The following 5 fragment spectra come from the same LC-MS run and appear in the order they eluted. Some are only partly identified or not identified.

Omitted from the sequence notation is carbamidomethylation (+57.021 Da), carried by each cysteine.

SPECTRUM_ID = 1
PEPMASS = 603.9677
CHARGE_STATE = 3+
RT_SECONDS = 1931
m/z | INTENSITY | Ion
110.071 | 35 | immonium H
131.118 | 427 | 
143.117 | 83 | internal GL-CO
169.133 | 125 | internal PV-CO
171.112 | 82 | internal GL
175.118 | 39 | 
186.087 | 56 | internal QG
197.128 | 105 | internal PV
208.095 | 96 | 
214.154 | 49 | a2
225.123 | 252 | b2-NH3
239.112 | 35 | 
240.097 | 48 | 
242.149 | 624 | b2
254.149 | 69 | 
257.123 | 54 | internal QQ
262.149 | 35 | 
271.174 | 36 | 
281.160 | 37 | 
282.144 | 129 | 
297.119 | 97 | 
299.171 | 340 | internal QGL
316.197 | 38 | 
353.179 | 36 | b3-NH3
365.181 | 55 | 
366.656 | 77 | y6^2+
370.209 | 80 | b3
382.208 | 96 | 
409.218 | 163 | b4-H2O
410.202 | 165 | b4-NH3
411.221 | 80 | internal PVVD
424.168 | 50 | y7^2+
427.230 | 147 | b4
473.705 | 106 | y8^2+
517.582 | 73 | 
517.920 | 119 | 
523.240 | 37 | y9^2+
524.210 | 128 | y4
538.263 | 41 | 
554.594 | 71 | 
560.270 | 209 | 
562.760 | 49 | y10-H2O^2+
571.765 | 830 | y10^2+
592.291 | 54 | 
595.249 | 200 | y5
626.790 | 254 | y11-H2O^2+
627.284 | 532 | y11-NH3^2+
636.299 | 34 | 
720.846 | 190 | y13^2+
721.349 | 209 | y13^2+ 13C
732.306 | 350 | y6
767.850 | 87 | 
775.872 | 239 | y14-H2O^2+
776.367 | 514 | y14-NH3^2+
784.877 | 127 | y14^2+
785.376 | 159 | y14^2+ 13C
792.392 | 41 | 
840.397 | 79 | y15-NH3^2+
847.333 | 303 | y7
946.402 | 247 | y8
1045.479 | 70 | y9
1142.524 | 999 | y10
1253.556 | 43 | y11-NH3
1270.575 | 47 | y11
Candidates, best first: {"LQQGLQPVVDHATCSR[Deamidated]": "99%"}
Precursor error: -1.5 ppm; Share of listed intensity explained: 81%; Source protein: Chymotrypsin-C (CTRC, Q99895); Residues: 173-188; Species: Homo sapiens

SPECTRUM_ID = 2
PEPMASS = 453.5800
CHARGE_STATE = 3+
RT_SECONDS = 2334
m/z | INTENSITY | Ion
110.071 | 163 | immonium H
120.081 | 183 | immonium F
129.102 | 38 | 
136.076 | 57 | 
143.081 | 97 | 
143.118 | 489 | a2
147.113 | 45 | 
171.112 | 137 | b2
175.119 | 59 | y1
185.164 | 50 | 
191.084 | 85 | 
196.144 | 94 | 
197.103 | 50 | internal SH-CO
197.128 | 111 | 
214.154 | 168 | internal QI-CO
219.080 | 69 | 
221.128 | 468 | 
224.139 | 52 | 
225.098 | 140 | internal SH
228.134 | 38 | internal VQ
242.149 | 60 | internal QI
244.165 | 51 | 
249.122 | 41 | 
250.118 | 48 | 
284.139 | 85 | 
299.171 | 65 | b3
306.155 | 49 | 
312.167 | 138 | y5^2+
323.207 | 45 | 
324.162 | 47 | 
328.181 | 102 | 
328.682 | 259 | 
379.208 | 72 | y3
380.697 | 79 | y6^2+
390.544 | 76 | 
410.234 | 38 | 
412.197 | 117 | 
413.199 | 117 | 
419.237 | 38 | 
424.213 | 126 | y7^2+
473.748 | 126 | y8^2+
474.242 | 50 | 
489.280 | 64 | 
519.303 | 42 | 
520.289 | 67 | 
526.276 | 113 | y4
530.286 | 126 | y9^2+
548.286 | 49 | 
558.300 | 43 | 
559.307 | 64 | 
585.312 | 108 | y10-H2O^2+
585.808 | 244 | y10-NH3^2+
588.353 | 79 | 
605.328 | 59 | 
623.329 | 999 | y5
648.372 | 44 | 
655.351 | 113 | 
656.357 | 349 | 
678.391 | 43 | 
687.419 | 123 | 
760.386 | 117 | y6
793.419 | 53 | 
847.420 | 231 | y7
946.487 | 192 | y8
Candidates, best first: {"AVQIVSHPFFGR with an M+1 precursor": "75%", "AVQ[Deamidated]IVSHPFFGR": "15%"}
Source protein: ER degradation-enhancing alpha-mannosidase-like protein 3 (EDEM3, Q9BZQ6); Residues: 649-660; Species: Homo sapiens

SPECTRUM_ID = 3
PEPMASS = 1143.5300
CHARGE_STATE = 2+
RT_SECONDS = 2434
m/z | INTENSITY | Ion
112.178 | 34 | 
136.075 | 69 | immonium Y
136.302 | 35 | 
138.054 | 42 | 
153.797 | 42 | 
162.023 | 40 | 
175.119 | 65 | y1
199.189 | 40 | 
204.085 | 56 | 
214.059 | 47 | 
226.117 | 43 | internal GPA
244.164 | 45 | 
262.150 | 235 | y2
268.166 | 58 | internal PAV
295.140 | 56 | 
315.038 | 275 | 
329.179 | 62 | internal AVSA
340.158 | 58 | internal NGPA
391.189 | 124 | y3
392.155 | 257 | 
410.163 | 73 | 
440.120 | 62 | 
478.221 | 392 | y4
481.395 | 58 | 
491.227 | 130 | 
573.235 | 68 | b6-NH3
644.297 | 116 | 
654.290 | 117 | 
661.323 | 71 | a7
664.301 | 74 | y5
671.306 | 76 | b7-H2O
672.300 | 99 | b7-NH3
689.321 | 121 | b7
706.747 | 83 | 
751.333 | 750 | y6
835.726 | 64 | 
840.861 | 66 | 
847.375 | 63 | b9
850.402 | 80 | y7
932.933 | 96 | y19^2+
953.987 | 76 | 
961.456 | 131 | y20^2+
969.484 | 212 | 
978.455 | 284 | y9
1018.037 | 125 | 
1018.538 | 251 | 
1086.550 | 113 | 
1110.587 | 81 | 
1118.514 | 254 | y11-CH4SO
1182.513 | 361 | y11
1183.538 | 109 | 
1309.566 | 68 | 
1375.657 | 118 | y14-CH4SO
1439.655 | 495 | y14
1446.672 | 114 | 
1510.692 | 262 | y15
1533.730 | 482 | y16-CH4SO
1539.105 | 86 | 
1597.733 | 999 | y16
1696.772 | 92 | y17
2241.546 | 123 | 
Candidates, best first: {"YSNGPAVSAGSLGM[Oxidation]GAVSWSESR": "99%"}
Precursor error: +3.1 ppm; Share of listed intensity explained: 66%; Source protein: Zinc finger protein 219 (ZNF219, Q9P2Y4); Residues: 29-51; Species: Homo sapiens

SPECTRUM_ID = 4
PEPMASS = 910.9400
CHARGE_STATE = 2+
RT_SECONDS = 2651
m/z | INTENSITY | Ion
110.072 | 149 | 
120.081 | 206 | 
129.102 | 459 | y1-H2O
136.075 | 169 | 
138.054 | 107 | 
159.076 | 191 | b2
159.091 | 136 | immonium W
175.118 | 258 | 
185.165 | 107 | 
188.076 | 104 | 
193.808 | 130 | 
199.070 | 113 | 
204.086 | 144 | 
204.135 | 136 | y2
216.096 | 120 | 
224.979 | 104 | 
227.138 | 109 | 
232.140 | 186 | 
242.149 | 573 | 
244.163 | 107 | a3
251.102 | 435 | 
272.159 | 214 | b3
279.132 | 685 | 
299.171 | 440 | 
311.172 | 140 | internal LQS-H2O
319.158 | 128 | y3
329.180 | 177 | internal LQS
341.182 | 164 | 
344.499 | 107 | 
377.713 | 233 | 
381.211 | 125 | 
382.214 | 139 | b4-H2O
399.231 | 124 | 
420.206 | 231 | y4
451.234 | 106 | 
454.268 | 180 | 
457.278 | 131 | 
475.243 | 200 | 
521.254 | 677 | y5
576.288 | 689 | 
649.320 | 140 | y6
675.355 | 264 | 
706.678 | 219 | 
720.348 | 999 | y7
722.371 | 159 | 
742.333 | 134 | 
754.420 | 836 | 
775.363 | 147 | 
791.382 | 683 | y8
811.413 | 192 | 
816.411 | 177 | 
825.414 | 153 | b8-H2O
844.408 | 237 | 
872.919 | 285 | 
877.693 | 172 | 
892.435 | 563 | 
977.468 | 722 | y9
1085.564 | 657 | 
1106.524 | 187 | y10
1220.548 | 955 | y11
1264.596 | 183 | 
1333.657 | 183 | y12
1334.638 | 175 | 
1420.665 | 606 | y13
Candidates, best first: {"SALQSINEWAAQTTDGK with an M+1 precursor": "60%", "SALQ[Deamidated]SINEWAAQTTDGK": "30%"}
Source protein: Serpin H1 (SERPINH1, P50454); Residues: 168-184; Species: Homo sapiens

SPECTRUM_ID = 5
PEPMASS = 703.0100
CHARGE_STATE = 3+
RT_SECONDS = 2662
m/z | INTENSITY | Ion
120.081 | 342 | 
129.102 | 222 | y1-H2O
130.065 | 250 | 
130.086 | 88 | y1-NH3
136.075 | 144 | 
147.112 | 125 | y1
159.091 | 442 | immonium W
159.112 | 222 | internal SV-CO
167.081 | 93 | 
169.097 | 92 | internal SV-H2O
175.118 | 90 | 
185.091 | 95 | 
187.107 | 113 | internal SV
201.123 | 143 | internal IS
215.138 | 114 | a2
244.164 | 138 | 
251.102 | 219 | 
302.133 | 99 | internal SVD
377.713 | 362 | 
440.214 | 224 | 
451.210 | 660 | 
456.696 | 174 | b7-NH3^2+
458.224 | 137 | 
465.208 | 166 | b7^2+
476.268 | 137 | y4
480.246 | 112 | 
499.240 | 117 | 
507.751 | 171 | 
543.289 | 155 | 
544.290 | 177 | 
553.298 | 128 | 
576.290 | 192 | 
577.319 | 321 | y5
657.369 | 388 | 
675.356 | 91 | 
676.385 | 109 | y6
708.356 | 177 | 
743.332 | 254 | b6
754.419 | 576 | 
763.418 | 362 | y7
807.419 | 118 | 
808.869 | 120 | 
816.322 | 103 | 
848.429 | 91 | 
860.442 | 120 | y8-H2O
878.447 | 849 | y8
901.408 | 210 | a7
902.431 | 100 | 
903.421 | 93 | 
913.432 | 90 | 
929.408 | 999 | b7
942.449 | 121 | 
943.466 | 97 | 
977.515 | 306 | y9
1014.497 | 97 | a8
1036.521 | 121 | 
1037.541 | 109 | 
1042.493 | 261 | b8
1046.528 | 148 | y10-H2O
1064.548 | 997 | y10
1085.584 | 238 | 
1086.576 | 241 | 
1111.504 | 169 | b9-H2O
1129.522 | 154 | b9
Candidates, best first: {"LEDRDNWISVDSVTSEIK with an M+1 precursor": "90%"}
Share of listed intensity explained: 53%; Source protein: Desmoglein-2 (DSG2, Q14126); Residues: 431-448; Species: Homo sapiens

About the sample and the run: The sample is from Homo sapiens. Proteins were cut into peptides with trypsin. The spectra were recorded with HCD fragmentation.